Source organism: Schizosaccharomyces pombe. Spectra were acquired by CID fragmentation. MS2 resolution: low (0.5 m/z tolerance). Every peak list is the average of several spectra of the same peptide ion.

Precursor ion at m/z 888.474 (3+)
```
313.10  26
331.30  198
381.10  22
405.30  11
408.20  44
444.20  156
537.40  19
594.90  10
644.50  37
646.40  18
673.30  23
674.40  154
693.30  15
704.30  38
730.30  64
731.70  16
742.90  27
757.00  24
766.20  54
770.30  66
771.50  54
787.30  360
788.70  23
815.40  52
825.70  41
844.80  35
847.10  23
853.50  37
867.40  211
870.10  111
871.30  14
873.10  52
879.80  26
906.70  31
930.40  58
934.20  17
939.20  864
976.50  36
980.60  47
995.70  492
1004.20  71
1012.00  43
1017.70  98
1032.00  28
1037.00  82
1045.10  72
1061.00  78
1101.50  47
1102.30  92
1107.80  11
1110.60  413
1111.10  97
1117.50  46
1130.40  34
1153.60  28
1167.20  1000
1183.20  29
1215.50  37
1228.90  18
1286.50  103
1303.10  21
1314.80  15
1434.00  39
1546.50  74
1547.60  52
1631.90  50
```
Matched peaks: y3 = 331.30; b3 = 405.30; y4 = 444.20; b6 = 674.40; y6 = 704.30; b7 = 787.30; y15++ = 847.10; b8-NH3 = 867.40; y17++ = 939.20; b18++ = 980.60; y18++ = 995.70; y9 = 1017.70; b19++ = 1037.00; y19++ = 1045.10; b20++ = 1110.60; y21++ = 1130.40; b21++ = 1167.20
Hits:
1) FQEAVVLPSQGNFTQLEALFIPSK - 90%
Modified residues: none; Calculated mass: 2662.4007 Da; Matched intensity: 68%; Protein: Putative ribosomal recycling factor, mitochondrial (rrf1, O74734); Position in protein: 77-100; Organism: Schizosaccharomyces pombe; Residues whose order the peaks leave open: F1-E3, A4-V5, P8-S9, Q10-Q15, L16-A18, P22-K24